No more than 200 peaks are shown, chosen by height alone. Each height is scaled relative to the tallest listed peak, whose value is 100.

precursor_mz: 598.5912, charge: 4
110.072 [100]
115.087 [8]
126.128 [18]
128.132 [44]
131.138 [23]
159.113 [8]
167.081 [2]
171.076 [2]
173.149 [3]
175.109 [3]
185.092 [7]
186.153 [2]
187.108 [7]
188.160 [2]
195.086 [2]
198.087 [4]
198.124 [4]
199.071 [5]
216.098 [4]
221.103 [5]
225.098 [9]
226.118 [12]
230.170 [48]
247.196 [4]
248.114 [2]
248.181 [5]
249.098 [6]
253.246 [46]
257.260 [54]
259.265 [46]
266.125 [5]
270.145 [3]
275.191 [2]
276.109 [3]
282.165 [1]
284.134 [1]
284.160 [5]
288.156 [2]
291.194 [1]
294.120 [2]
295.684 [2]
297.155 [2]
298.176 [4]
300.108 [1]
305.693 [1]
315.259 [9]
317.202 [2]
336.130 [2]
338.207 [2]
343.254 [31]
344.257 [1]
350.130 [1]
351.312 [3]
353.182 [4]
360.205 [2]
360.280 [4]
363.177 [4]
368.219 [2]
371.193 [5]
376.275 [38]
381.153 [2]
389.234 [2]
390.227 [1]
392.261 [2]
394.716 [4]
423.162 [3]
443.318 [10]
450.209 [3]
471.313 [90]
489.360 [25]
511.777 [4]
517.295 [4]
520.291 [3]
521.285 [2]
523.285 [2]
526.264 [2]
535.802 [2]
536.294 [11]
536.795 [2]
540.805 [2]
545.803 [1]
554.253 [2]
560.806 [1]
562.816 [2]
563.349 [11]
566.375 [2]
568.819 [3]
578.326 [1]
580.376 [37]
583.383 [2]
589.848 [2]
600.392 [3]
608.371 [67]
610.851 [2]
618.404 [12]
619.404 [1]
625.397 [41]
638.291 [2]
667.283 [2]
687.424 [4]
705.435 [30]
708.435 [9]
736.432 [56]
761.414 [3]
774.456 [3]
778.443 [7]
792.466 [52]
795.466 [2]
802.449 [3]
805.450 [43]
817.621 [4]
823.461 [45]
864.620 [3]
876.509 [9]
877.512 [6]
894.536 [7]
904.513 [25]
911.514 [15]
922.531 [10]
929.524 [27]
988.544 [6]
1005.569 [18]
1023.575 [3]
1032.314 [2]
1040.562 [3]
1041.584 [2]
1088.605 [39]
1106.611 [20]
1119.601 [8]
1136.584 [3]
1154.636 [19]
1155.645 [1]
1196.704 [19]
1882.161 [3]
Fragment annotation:
* 376.28 = y1 +K(tmt)
* 489.36 = y2 +I
* 618.40 = y3 +E
* 705.44 = y4 +S
* 792.47 = y5 +S
* 929.52 = y6 +H
* 1154.64 = y8 +PQ
* 343.25 = b1 +(tmt)-L
* 471.31 = b2 +Q
* 608.37 = b3 +H
* 736.43 = b4 +Q
* 823.46 = b5 +S
* 922.53 = b6 +V
* 1023.58 = b7 +T
* 562.82 = b8++ +T
* 600.39 = y3-H2O
* 687.42 = y4-H2O
* 774.46 = y5-H2O
* 911.51 = y6-H2O
* 1040.56 = y7-NH3
* 520.29 = y7-H2O++
* 568.82 = y8-H2O++
* 295.68 = b3-H2O++
* 360.21 = b4-NH3++
* 805.45 = b5-H2O
* 904.51 = b6-H2O
* 1005.57 = b7-H2O
* 1106.61 = b8-H2O
* 610.85 = b9-NH3++
* 315.26 = a1
* 443.32 = a2
* 580.38 = a3
* 708.44 = a4
* 795.47 = a5
* 894.54 = a6
* 159.11 = int SV-CO
* 187.11 = int SV
* 198.09 = int QS-H2O
* 198.12 = int PQ-CO
* 216.10 = int QS
* 225.10 = int HS
* 226.12 = int PQ
* 266.13 = int QH
* 270.15 = int SVT-H2O
* 288.16 = int SVT
* 363.18 = int PQH
* 450.21 = int PQHS
* 110.07 = imm. H
* 230.17 = intact tag
* 126.13 = tag reporter
* 128.13 = tag reporter
* 131.14 = tag reporter
* 344.26 = b1 isotope
* 619.40 = y3 isotope
* 1155.65 = y8 isotope
Interpretation: (tmt)-LQHQSVTTLPQHSSEIK(tmt) [very high]
Modifications: a TMT 6/10/11-plex tag on the N-terminus and a TMT 6/10/11-plex tag on K17 | Molecular formula: C99[13C]8H177N27[15N]2O32 | Calculated monoisotopic mass: 2390.3324 Da | Mass error: +1.4 ppm | Intensity explained: 68% | Bonds covered: 15 of 16 | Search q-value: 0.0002 | Precursor neutral mass: 2390.336 Da | Order taken from the database: P10-Q11

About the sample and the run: Source organism: Lathyrus oleraceus subsp. oleraceus. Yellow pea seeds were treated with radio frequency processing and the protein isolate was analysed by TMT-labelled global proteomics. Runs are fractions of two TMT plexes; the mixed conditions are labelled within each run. Sample details: material: seed protein isolate. Enzyme used for proteolysis: trypsin. MS/MS acquired on Q Exactive.